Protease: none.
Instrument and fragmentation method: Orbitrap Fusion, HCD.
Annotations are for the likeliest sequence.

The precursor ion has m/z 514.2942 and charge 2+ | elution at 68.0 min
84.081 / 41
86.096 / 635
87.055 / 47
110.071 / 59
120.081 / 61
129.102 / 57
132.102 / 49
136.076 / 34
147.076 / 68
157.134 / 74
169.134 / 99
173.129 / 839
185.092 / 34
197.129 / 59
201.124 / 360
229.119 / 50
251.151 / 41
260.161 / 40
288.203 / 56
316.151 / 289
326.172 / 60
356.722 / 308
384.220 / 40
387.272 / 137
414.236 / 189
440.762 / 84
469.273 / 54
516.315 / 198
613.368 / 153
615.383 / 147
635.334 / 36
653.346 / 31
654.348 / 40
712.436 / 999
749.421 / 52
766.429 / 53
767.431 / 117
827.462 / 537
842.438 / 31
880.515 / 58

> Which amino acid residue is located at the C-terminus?
V (valine).

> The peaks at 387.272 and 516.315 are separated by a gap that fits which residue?
The interval measures 129.043 and matches glutamate (E), residue mass 129.043.

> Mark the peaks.
- 86.096: imm(L/I)
- 169.134: internal-PV-CO
- 173.129: a2
- 197.129: internal-PV
- 201.124: b2
- 229.119: internal-LD
- 316.151: b3
- 326.172: internal-LDP
- 356.722: y6^2+
- 387.272: y3
- 414.236: y7^2+
- 516.315: y4
- 615.383: y5
- 712.436: y6
- 827.462: y7

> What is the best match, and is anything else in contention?
1) SLDPVELRV [near certain, 99%]

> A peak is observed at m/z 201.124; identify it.
That's b2 at m/z 201.124, in other words the first 2 residues (SL), charge 1+.

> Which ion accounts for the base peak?
At m/z 712.436: y6, corresponding to the last 6 residues (PVELRV), charge 1+.

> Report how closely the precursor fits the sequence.
theoretical_mz=514.2928; error=+2.8 ppm.

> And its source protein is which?
Metal transporter CNNM1 (CNNM1, Q9NRU3), residues 248 to 256.